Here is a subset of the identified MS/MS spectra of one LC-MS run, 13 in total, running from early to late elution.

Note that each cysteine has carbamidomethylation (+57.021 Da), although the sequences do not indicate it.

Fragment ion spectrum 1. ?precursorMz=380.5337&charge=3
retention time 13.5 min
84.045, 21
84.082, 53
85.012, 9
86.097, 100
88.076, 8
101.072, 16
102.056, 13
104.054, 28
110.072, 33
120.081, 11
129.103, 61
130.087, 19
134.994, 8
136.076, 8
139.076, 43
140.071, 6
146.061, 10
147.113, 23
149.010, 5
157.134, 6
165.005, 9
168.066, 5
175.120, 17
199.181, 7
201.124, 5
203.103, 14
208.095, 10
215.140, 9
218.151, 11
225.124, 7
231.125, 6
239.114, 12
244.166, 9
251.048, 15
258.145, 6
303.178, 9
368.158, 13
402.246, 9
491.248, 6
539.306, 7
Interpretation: TELEQHVQR
Confidence: near certain, 98%
Molecular formula: C47H78N16O17
Bond coverage: 4 of 8
Precursor neutral mass: 1138.579 Da
Explained peaks:
175.120	y1
303.178	y2
402.246	y3
539.306	y4
203.103	a2
84.045	Imm-E-18
86.097	Imm-L/I
101.072	Imm-Q
102.056	Imm-E
110.072	Imm-H

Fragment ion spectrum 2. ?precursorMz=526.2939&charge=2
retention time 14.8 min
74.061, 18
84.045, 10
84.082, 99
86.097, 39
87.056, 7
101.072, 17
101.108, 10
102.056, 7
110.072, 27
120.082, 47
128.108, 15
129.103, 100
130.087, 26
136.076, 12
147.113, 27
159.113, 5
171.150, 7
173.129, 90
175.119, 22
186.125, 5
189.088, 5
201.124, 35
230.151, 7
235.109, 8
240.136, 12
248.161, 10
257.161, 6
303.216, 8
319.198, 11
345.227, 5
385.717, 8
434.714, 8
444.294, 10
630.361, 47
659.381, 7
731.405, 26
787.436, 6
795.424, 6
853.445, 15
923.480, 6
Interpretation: KQESFLATK
Confidence: near certain, 99%
Molecular formula: C47H78N12O15
Bond coverage: 5 of 8
Precursor neutral mass: 1050.573 Da
Explained peaks:
147.113	y1
248.161	y2
319.198	y3
795.424	y7
923.480	y8
257.161	b2
129.103	y1-18
130.087	y1-17
230.151	y2-18
240.136	b2-17
101.108	a1
74.061	Imm-T
84.045	Imm-E-18
84.082	Imm-K-17
86.097	Imm-L/I
101.072	Imm-Q
102.056	Imm-E
120.082	Imm-F

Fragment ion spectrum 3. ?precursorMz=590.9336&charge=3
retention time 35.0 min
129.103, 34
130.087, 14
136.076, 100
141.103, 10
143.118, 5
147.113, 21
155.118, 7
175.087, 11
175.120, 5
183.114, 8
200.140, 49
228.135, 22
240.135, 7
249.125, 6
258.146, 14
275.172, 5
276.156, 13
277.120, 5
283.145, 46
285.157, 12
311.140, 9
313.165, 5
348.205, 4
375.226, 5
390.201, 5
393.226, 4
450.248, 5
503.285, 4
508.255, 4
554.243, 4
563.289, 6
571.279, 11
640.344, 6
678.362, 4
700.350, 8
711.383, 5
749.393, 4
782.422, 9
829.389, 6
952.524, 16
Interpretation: YFEGDW[Oxidation]KEHGMVEK
Confidence: near certain, 98%
Molecular formula: C80H111N19O25S
Bond coverage: 7 of 13
From protein: Hydrazine synthase subunit alpha (kuste2861, Q1Q0T2)
Species: Kuenenia stuttgartiensis
Precursor neutral mass: 1769.779 Da
Explained peaks:
147.113	y1
276.156	y2
375.226	y3
563.289	y5
700.350	y6
829.389	y7
311.140	b2
129.103	y1-18
130.087	y1-17
258.146	y2-18
571.279	y9-18^2+
283.145	a2
249.125	FE-28 internal
277.120	FE internal
136.076	Imm-Y
Probable co-eluting peptide: NIGIAAHIDAGK (2+, m/z 590.33): b2 228.135, y3 275.172, b3 285.157, y4 390.201, y5 503.285, y6 640.344, y7 711.383, y8 782.422, y10 952.524

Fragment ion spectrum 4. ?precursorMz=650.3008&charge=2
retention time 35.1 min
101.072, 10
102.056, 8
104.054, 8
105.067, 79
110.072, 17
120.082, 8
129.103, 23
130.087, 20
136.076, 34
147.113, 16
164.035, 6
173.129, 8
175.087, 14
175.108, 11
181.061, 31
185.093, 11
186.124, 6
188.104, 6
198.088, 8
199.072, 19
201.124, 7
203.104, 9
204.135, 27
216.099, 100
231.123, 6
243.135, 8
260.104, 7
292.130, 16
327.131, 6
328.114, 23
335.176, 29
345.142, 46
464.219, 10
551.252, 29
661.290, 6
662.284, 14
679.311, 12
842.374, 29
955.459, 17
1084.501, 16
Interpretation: SQELYQSEMGK
Confidence: near certain, 99%
Molecular formula: C54H86N14O21S
Bond coverage: 9 of 10
Precursor neutral mass: 1298.587 Da
Explained peaks:
147.113	y1
204.135	y2
335.176	y3
464.219	y4
551.252	y5
679.311	y6
842.374	y7
955.459	y8
1084.501	y9
216.099	b2
345.142	b3
129.103	y1-18
130.087	y1-17
186.124	y2-18
662.284	y6-17
198.088	b2-18
199.072	b2-17
327.131	b3-18
328.114	b3-17
188.104	a2
243.135	EL internal
292.130	YQ internal
101.072	Imm-Q
102.056	Imm-E
104.054	Imm-M
136.076	Imm-Y

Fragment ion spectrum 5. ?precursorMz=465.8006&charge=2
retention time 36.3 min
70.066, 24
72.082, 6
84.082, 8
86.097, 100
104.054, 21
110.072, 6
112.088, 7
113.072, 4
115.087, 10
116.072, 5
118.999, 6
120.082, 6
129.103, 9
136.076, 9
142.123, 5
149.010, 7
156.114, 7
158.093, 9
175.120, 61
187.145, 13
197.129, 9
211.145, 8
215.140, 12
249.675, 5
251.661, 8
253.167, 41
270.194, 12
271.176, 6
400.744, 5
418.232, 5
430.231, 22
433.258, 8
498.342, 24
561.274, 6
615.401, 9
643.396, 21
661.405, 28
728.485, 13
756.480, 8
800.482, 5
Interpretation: LRYPLIR
Confidence: near certain, 98%
Molecular formula: C44H75N13O9
Bond coverage: 4 of 6
Precursor neutral mass: 929.587 Da
Explained peaks:
175.120	y1
498.342	y4
249.675	y4^2+
661.405	y5
270.194	b2
433.258	b3
643.396	b5
756.480	b6
158.093	y1-17
271.176	y2-17
800.482	y6-17
400.744	y6-17^2+
253.167	b2-17
615.401	a5
728.485	a6
211.145	PL internal
70.066	Imm-P
86.097	Imm-L/I
112.088	Imm-R-17
136.076	Imm-Y

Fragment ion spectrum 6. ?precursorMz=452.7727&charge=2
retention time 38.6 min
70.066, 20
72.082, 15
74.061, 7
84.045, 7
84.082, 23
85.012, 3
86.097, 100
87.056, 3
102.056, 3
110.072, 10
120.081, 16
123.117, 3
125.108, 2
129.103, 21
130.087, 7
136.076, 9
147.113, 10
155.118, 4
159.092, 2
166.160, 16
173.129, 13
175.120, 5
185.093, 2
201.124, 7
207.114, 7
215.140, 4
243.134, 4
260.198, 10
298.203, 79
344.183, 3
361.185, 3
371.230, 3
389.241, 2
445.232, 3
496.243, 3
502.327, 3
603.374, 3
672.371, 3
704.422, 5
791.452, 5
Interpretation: LSTTLEIK
Confidence: near certain, 99%
Molecular formula: C40H73N9O14
Bond coverage: 7 of 7
From protein: Exported protein (KsCSTR_20780, Q1Q2W2)
Species: Kuenenia stuttgartiensis
Precursor neutral mass: 903.531 Da
Explained peaks:
147.113	y1
260.198	y2
389.241	y3
502.327	y4
603.374	y5
704.422	y6
791.452	y7
201.124	b2
129.103	y1-18
130.087	y1-17
371.230	y3-18
173.129	a2
344.183	TLE internal
445.232	TTLE internal
74.061	Imm-T
84.045	Imm-E-18
84.082	Imm-K-17
86.097	Imm-L/I
102.056	Imm-E

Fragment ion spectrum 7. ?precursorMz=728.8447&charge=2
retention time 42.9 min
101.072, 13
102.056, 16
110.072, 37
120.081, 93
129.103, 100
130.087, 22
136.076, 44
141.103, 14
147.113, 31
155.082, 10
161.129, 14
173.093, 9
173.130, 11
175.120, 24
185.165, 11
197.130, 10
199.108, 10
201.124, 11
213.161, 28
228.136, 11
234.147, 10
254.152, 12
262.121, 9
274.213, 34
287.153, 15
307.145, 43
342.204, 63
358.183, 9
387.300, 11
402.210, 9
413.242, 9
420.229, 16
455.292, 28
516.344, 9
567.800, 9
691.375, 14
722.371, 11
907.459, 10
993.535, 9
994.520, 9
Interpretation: SSFNNSEGTLICK
Confidence: very likely, 90%
Molecular formula: C60H97N17O23S
Bond coverage: 4 of 12
From protein: Aspartokinase (lysC, Q1Q5R5)
Species: Kuenenia stuttgartiensis
Precursor neutral mass: 1455.675 Da
Explained peaks:
147.113	y1
307.145	y2
420.229	y3
907.459	y8
129.103	y1-18
130.087	y1-17
102.056	Imm-E
120.081	Imm-F

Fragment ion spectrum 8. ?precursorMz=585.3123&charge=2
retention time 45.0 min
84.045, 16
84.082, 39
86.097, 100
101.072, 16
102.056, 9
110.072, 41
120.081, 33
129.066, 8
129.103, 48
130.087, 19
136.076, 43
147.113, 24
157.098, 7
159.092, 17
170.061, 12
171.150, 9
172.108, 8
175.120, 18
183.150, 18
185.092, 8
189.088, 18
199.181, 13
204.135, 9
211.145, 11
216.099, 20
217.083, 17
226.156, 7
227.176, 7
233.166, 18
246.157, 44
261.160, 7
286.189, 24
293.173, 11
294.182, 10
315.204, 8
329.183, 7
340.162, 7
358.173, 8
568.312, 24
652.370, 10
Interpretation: SETTVSTGIFK
Confidence: very likely, 90%
Molecular formula: C51H84N12O19
Bond coverage: 4 of 10
From protein: Phosphomannomutase (MANB, Q1Q013)
Species: Kuenenia stuttgartiensis
Precursor neutral mass: 1168.610 Da
Explained peaks:
147.113	y1
294.182	y2
652.370	y6
217.083	b2
129.103	y1-18
130.087	y1-17
189.088	a2
84.045	Imm-E-18
84.082	Imm-K-17
86.097	Imm-L/I
102.056	Imm-E
120.081	Imm-F

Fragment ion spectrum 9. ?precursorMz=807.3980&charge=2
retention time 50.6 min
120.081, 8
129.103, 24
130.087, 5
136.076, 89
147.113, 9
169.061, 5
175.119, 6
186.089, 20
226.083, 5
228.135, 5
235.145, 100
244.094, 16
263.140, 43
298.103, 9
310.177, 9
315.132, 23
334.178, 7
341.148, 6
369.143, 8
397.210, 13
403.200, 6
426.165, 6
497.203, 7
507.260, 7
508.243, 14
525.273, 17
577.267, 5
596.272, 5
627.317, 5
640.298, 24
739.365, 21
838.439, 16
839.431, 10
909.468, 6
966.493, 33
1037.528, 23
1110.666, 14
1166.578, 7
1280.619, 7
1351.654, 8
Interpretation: YVANEAGAVVDQSYK
Confidence: near certain, 99%
Molecular formula: C71H108N18O25
Bond coverage: 13 of 14
Precursor neutral mass: 1612.781 Da
Explained peaks:
147.113	y1
310.177	y2
397.210	y3
525.273	y4
640.298	y5
739.365	y6
838.439	y7
909.468	y8
966.493	y9
1037.528	y10
1166.578	y11
1280.619	y12
1351.654	y13
263.140	b2
334.178	b3
577.267	b5
129.103	y1-18
130.087	y1-17
507.260	y4-18
508.243	y4-17
235.145	a2
186.089	AN internal
226.083	NE-18 internal
228.135	GAV internal
244.094	NE internal
315.132	ANE internal
136.076	Imm-Y

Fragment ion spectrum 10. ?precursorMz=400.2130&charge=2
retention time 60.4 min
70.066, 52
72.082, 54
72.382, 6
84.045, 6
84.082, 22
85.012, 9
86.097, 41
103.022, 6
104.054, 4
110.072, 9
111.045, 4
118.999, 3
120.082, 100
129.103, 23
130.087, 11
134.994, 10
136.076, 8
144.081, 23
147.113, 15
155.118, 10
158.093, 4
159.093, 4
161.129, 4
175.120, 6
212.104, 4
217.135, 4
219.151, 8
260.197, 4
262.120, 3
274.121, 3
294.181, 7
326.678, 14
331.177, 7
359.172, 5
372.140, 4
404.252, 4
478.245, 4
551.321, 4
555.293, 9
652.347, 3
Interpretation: FPGGFFK
Confidence: near certain, 99%
Molecular formula: C42H54N8O8
Bond coverage: 5 of 6
Precursor neutral mass: 798.411 Da
Explained peaks:
147.113	y1
294.181	y2
555.293	y5
652.347	y6
326.678	y6^2+
359.172	b4
129.103	y1-18
130.087	y1-17
217.135	a2
331.177	a4
212.104	PGG internal
262.120	GGF internal
70.066	Imm-P
84.082	Imm-K-17
120.082	Imm-F

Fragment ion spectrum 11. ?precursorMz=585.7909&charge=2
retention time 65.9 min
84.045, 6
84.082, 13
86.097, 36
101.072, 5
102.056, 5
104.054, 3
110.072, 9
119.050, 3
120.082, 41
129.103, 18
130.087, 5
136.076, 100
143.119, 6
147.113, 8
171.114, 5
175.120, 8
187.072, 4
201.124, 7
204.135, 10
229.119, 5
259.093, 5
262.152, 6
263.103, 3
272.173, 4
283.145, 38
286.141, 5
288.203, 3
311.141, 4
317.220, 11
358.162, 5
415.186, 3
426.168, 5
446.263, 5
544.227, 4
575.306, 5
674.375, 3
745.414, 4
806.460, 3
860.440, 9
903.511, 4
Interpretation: YFDAVEELGK
Confidence: near certain, 99%
Molecular formula: C54H79N11O18
Bond coverage: 8 of 9
From protein: Carboxymuconolactone decarboxylase-like domain-containing protein (KsCSTR_20850, Q1Q2W3)
Species: Kuenenia stuttgartiensis
Precursor neutral mass: 1169.567 Da
Explained peaks:
147.113	y1
204.135	y2
317.220	y3
446.263	y4
575.306	y5
674.375	y6
745.414	y7
860.440	y8
311.141	b2
426.168	b3
129.103	y1-18
130.087	y1-17
283.145	a2
143.119	AV-28 internal
171.114	AV internal
187.072	DA internal
201.124	VE-28 internal
229.119	VE internal
259.093	EE internal
263.103	FD internal
286.141	DAV internal
358.162	VEE internal
415.186	DAVE internal
84.045	Imm-E-18
84.082	Imm-K-17
86.097	Imm-L/I
102.056	Imm-E
120.082	Imm-F
136.076	Imm-Y

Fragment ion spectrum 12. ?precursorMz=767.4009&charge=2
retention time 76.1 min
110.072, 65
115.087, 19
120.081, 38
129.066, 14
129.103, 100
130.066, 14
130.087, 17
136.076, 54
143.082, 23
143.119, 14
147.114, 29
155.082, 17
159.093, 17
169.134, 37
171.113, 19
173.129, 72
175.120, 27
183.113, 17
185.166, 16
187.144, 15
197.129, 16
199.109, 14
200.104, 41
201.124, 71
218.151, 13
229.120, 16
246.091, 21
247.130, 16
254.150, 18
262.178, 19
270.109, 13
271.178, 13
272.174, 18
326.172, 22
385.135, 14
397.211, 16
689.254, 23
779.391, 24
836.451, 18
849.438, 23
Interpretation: TPGDDLVFTQELAK
Confidence: very likely, 90%
Molecular formula: C68H108N16O24
Bond coverage: 4 of 13
From protein: Aminotransferase (aspAT, Q1PV12)
Species: Kuenenia stuttgartiensis
Precursor neutral mass: 1532.787 Da
Explained peaks:
147.114	y1
218.151	y2
836.451	y7
199.109	b2
129.103	y1-18
130.087	y1-17
201.124	y2-17
171.113	a2
270.109	PGD internal
385.135	PGDD internal
120.081	Imm-F

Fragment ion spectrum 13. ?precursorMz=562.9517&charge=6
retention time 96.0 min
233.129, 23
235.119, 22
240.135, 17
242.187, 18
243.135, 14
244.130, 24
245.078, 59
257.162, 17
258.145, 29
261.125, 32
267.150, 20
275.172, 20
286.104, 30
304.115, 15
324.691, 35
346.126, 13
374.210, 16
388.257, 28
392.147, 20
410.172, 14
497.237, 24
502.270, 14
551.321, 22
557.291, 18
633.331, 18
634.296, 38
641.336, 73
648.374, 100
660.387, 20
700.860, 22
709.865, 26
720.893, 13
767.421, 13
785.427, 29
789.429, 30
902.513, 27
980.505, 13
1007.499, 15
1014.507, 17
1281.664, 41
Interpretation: AMSTDEFFDKLEAEVLKHPAVNDHPYLQK
Confidence: very likely, 90%
Molecular formula: C152H230N38O47S
Bond coverage: 9 of 28
From protein: Putative PQQ biosynthesis protein C (pqqC, Q1PYI1)
Species: Kuenenia stuttgartiensis
Precursor neutral mass: 3371.667 Da
Explained peaks:
275.172	y2
388.257	y3
551.321	y4
648.374	y5
324.691	y5^2+
785.427	y6
1014.507	y8
557.291	y9^2+
1281.664	y11
641.336	y11^2+
709.865	y12^2+
257.162	y2-18
258.145	y2-17
700.860	y12-18^2+
233.129	PY-28 internal
235.119	HP internal
242.187	KL internal
243.135	LE internal
244.130	DK internal
245.078	DE internal
261.125	PY internal
286.104	STD-18 internal
304.115	STD internal
346.126	TDE internal
374.210	PYL internal
392.147	DEF internal
410.172	FFD internal
497.237	PAVND internal
502.270	PYLQ internal
634.296	PAVNDH internal

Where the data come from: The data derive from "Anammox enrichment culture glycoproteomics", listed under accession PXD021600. Organisms in this study: Candidatus Kuenenia stuttgartensis and Candidatus Brocadia sapporoensis. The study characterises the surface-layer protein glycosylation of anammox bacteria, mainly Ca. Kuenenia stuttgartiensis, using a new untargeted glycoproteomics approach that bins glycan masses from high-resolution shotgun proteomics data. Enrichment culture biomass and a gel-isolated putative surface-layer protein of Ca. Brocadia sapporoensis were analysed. Experimental condition: material: enrichment culture biomass. Proteins were proteolysed with trypsin. Instrument used: Q Exactive. Fragmentation used: HCD.